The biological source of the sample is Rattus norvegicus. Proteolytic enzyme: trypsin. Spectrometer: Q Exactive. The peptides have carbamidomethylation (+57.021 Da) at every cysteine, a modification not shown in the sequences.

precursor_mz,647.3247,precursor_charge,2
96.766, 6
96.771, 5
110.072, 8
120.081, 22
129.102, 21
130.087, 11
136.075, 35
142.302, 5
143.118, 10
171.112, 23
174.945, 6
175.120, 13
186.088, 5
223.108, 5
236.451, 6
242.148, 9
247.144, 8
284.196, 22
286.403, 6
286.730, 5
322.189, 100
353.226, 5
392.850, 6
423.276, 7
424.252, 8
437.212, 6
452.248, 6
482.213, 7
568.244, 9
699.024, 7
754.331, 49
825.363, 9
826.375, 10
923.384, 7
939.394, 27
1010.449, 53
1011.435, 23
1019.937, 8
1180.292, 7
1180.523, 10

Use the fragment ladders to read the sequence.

At charge 2+, a precursor m/z of 647.3247 gives a neutral mass of 1292.635 Da.

The y series is read from the C-terminus and starts from water plus a proton (19.018):
y1 175.120: +156.102 = R
y2 322.189: +147.069 = F
y3 437.212: +115.023 = D
y4 568.244: +131.032 = M
y5 754.331: +186.087 = W
y6 825.363: +71.032 = A
y8 1010.449: +185.086 = a gap that could be A + N, or G + Q
End of the y ladder to MH+: 283.19 = a stretch that the mass alone does not identify

b ladder from the N-terminus, baseline proton = 1.007:
b2 171.112: +170.105 = a gap that could be A + V, or G + L/I
b3 284.196: +113.084 = L/I

Putting the steps together: (170.105 Da)L(185.086 Da)AWMDFR. This is not a full sequence. Mass does not tell L from I, so L stands for either.

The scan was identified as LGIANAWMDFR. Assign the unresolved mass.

The gap of 170.105 is LG, calculated 170.106.
The gap of 185.086 is AN, calculated 185.080.
Peptide mass: 1292.634 Da (calculated).

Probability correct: 99%
Peak assignments:
- 120.081: immonium F
- 143.118: a2
- 171.112: b2
- 175.120: y1
- 186.088: int AN
- 242.148: int GIA
- 284.196: b3
- 322.189: y2
- 437.212: y3
- 452.248: b5-NH3
- 568.244: y4
- 754.331: y5
- 825.363: y6
- 1010.449: y8